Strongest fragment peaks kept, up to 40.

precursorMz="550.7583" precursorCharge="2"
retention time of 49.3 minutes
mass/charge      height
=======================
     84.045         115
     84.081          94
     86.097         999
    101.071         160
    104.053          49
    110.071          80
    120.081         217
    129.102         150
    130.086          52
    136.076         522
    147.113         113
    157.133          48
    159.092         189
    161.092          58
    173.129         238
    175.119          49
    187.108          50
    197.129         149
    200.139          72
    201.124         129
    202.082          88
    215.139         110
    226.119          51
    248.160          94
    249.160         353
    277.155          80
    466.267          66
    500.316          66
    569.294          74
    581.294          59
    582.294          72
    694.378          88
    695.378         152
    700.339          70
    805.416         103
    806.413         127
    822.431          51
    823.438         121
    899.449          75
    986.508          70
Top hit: VDWMTSYAK
Confidence: probable
Next best: none in contention
Chemical formula: C50H73N11O15S
Precursor error: +1.1 ppm
Matched intensity: 28%
Backbone bonds with an ion: 3 of 8
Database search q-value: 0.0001
Precursor neutral mass: 1099.502 Da
Order not shown by the fragments: V1-W3, T5-A8
Peak labels: imm K-NH3 (84.081); imm M (104.053); y1-H2O (129.102); y1-NH3 (130.086); imm Y (136.076); y1 (147.113); imm W (159.092); a2 (187.108); y2-H2O (200.139); y2-NH3 (201.124); y5 (569.294); y6 (700.339)

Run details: Source species: Maribacter sp. MAR_2009_72. Sample conditions: strain: MAR_2009_72 (DSM 29384); material: cells; medium: HaHa_100V with 0.3 g/L casamino acids; treatment: galactose; dose: 2 g/L; time: harvest at OD600 0.25. The proteins underwent trypsin digestion. Setup: Q Exactive HF, HCD.